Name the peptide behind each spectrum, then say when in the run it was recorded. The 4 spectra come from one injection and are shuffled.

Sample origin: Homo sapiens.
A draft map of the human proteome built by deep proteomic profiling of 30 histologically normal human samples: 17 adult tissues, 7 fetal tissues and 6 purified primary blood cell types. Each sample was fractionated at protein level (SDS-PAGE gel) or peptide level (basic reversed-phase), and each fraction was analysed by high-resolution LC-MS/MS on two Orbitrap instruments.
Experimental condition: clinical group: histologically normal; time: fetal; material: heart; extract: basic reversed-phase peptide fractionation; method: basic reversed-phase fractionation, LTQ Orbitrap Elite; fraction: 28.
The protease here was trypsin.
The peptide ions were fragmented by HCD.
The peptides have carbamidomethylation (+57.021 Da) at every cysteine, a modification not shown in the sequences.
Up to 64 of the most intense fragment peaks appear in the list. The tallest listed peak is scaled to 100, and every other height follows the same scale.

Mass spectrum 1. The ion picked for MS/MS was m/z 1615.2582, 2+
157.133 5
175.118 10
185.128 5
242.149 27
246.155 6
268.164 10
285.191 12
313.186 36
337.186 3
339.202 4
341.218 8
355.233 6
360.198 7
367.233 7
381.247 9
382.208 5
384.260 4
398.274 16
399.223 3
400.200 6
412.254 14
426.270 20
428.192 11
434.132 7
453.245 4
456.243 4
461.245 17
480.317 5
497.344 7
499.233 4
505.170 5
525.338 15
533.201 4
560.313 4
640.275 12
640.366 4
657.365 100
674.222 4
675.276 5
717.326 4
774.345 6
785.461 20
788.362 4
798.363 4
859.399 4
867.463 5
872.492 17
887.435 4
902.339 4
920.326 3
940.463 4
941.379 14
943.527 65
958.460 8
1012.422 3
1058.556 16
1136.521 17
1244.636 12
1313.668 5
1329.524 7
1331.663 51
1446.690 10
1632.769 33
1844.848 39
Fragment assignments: 175.118: y1; 246.155: y2; 360.198: y3; 461.245: y4; 560.313: y5; 657.365: y6; 785.461: y7; 872.492: y8; 943.527: y9; 1058.556: y10; 1244.636: y11; 1331.663: y12; 1446.690: y13; 1632.769: y14; 1844.848: y16; 1136.521: y20++; 185.128: b2; 242.149: b3; 313.186: b4; 426.270: b5; 525.338: b6; 640.366: b7; 958.460: b10; 157.133: a2; 285.191: a4; 398.274: a5; 497.344: a6; 268.164: internal-PGL; 339.202: internal-APGL; 341.218: internal-GALV; 355.233: internal-LGAL; 399.223: internal-ALVD; 412.254: internal-SKPV; 428.192: internal-PGLC; 434.132: internal-DSCA; 640.275: internal-PGLCPD
Likeliest peptide: ALGALVDSCAPGLCPDWDSWDASKPVTNAR
Estimated confidence: almost certain, 99%
RT (min): 57.7

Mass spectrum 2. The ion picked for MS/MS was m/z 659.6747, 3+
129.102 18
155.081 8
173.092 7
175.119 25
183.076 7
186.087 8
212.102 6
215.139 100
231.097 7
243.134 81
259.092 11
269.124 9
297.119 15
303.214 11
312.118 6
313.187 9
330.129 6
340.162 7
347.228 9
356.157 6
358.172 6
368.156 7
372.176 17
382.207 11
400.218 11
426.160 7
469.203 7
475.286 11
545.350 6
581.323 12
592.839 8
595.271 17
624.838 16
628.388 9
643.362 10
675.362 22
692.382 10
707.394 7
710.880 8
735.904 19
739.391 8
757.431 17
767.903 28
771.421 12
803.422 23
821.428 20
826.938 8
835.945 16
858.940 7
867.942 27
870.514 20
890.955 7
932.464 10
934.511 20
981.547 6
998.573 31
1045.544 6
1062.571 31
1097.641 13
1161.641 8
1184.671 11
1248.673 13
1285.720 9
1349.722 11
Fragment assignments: 175.119: y1; 303.214: y2; 545.350: y4; 692.382: y5; 821.428: y6; 934.511: y7; 1062.571: y8; 1161.641: y9; 581.323: y9++; 1248.673: y10; 624.838: y10++; 1349.722: y11; 675.362: y11++; 710.880: y12++; 739.391: y13++; 767.903: y14++; 803.422: y15++; 867.942: y16++; 932.464: y17++; 243.134: b2; 372.176: b3; 628.388: y5-CH4SO; 757.431: y6-CH4SO; 870.514: y7-CH4SO; 998.573: y8-CH4SO; 1045.544: y8-NH3; 1097.641: y9-CH4SO; 1184.671: y10-CH4SO; 592.839: y10-CH4SO++; 1285.720: y11-CH4SO; 643.362: y11-CH4SO++; 707.394: y13-CH4SO++; 735.904: y14-CH4SO++; 771.421: y15-CH4SO++; 835.945: y16-CH4SO++; 858.940: y16-H2O++; 215.139: a2; 155.081: internal-AT-H2O; 173.092: internal-AT; 186.087: internal-AGG; 231.097: internal-EE-CO; 259.092: internal-EE; 312.118: internal-EEA-H2O; 330.129: internal-EEA
Likeliest peptide: LEEAGGATSVQIEM(+15.99)NKKR
Estimated confidence: almost certain, 99%
RT (min): 25.7

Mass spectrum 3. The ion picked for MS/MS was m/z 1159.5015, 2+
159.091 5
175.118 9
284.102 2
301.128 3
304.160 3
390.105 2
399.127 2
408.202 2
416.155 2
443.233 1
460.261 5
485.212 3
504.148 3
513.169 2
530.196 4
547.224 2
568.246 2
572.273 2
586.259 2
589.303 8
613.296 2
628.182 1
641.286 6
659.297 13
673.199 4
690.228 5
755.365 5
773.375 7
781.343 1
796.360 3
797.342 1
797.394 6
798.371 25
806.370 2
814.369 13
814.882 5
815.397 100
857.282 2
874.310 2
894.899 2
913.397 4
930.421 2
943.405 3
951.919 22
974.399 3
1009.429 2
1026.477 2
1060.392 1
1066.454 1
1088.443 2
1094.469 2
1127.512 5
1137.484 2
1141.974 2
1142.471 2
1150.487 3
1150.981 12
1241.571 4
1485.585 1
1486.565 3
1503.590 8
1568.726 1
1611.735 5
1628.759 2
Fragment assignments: 175.118: y1; 304.160: y2; 460.261: y3; 589.303: y4; 815.397: y6; 930.421: y7; 1628.759: y13; 814.882: y13++; 894.899: y14++; 951.919: y15++; 1009.429: y16++; 1066.454: y17++; 301.128: b2; 416.155: b3; 530.196: b4; 690.228: b5; 874.310: b7; 1060.392: b8; 1503.590: b12; 443.233: y3-NH3; 572.273: y4-NH3; 797.394: y6-H2O; 798.371: y6-NH3; 913.397: y7-NH3; 1026.477: y8-NH3; 1241.571: y10-NH3; 1611.735: y13-NH3; 806.370: y13-NH3++; 943.405: y15-NH3++; 284.102: b2-NH3; 399.127: b3-NH3; 513.169: b4-NH3; 673.199: b5-NH3; 857.282: b7-NH3; 1485.585: b12-H2O; 1486.565: b12-NH3; 1150.487: p-H2O++; 1150.981: p-NH3++; 390.105: internal-DNC; 485.212: internal-PSWN; 504.148: internal-NDNC; 586.259: internal-PSWNT; 641.286: internal-PEERE; 159.091: immonium W
Likeliest peptide: WNDNCPSWNTIDPEERER
Estimated confidence: almost certain, 99%
RT (min): 41.1

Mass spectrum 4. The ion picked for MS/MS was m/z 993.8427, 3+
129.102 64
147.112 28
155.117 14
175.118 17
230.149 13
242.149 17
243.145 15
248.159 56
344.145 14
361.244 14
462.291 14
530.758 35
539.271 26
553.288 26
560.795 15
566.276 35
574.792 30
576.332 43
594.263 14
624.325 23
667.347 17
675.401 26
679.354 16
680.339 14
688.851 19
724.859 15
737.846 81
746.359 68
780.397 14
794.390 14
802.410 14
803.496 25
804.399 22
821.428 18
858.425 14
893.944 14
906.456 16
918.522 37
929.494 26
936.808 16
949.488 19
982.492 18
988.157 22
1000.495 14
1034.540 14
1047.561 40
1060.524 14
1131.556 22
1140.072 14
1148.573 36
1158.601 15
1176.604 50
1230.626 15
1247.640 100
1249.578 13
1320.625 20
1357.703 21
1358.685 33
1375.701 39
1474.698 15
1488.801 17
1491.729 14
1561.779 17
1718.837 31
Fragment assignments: 147.112: y1; 248.159: y2; 361.244: y3; 462.291: y4; 576.332: y5; 675.401: y6; 803.496: y7; 918.522: y8; 1047.561: y9; 1176.604: y10; 1247.640: y11; 624.325: y11++; 1375.701: y12; 802.410: y14++; 1718.837: y15; 936.808: y25+++; 243.145: b2; 821.428: b7; 949.488: b8; 539.271: b9++; 1148.573: b10; 574.792: b10++; 688.851: b12++; 746.359: b13++; 129.102: y1-H2O; 230.149: y2-H2O; 1158.601: y10-H2O; 1230.626: y11-NH3; 1357.703: y12-H2O; 679.354: y12-H2O++; 804.399: b7-NH3; 530.758: b9-NH3++; 1131.556: b10-NH3; 566.276: b10-NH3++; 1358.685: b12-H2O; 680.339: b12-NH3++; 1474.698: b13-NH3; 737.846: b13-NH3++; 794.390: b14-NH3++; 858.425: b15-NH3++; 893.944: b16-NH3++; 988.157: p-NH3+++; 242.149: internal-LQ; 344.145: internal-LDD
Likeliest peptide: (+43.01)-KALQEAHQQALDDLQAEEDKVNTLTK
Estimated confidence: almost certain, 99%
RT (min): 53.7